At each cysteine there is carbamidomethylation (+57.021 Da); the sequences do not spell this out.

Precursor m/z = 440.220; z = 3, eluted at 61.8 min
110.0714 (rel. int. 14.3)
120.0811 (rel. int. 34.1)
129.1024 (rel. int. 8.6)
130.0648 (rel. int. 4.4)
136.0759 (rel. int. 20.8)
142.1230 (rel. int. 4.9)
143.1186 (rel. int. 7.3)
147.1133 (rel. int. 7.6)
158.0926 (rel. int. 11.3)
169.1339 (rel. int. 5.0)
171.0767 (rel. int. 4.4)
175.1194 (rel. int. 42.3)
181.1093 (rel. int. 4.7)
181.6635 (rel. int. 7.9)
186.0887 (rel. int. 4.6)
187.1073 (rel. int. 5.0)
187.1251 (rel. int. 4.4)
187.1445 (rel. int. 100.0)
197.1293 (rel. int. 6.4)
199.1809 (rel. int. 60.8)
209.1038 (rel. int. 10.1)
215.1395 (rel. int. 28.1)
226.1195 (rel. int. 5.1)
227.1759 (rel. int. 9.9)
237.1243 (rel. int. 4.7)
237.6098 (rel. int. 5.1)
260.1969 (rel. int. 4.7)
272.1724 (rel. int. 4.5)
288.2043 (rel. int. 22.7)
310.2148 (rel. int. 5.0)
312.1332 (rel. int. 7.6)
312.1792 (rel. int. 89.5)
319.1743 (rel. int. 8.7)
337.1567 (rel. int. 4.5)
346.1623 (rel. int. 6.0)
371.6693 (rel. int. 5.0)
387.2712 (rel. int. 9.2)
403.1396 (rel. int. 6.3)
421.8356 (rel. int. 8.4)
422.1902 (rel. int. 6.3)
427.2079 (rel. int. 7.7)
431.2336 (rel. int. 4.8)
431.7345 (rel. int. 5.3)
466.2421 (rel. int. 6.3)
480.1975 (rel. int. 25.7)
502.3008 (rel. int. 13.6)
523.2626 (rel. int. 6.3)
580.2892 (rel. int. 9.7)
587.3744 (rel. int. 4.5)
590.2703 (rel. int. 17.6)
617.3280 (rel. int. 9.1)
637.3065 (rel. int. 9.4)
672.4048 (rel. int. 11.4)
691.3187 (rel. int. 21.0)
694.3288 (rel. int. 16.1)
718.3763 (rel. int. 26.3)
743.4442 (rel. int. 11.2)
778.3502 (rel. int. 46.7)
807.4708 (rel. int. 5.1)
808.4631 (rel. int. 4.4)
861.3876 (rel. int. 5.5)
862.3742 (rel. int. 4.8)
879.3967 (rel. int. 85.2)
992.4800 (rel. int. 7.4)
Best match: NAGCVVTDDVIR, strong, 90%
Calculated mass: 1317.6347 Da
Bond coverage: 8 of 11
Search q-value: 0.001
Protein: Beta-carbonic anhydrase 1 (mtcA1, P9WPJ7)
Precursor neutral mass: 1317.638 Da
Order taken from the database: N1-A2, G3-C4
Interpreted peaks: 175.1194 y1, 718.3763 y6, 288.2043 y2, 502.3008 y4, 158.0926 a2, 387.2712 y3, 617.3280 y5, 403.1396 b4, 186.0887 b2
Likely interfering peptide: LITLTSTYDHR, 3+, precursor 440.57. Ions: 227.1759 b2, 312.1792 y2, 427.2079 y3, 590.2703 y4, 691.3187 y5, 778.3502 y6, 879.3967 y7, 992.4800 y8

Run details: Species: Mycobacterium tuberculosis H37Rv. The peptides result from digestion with trypsin. The data come from Orbitrap Eclipse.